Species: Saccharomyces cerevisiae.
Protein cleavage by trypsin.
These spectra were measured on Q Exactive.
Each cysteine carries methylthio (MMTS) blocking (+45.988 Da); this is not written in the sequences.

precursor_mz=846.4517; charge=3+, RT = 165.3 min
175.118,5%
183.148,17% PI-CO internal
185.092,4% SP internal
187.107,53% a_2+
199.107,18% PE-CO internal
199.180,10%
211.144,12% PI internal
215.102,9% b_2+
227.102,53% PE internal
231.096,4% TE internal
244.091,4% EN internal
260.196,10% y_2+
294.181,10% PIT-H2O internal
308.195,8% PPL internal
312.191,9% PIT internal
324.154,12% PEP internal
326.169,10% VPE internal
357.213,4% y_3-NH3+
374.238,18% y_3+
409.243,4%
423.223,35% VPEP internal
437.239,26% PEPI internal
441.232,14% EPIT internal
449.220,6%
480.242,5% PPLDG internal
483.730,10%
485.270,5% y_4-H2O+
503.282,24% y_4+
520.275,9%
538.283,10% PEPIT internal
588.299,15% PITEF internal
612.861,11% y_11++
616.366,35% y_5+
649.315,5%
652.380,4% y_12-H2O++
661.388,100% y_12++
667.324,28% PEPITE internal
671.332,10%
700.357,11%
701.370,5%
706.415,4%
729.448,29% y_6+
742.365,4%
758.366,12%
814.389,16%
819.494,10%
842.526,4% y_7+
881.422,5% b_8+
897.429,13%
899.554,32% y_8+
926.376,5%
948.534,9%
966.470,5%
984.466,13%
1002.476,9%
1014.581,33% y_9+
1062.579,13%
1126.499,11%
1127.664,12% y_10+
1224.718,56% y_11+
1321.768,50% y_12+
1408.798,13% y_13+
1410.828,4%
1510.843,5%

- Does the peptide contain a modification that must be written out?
  None to report.

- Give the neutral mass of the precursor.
  2536.333 Da, which is the difference m/z − 1.00728 multiplied by 3.

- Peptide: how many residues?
  Number of residues: 23.

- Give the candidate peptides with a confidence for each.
  DVPEPITEFTSPPLDGLLLENIK (very strong)

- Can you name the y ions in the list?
  y2, y3, y4, y5, y6, y7, y8, y9, y10, y11, y12 and y13.

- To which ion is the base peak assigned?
  The ion y_12++ accounts for m/z 661.388: the last 12 residues (PPLDGLLLENIK), charge 2+.

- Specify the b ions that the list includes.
  b2 and b8.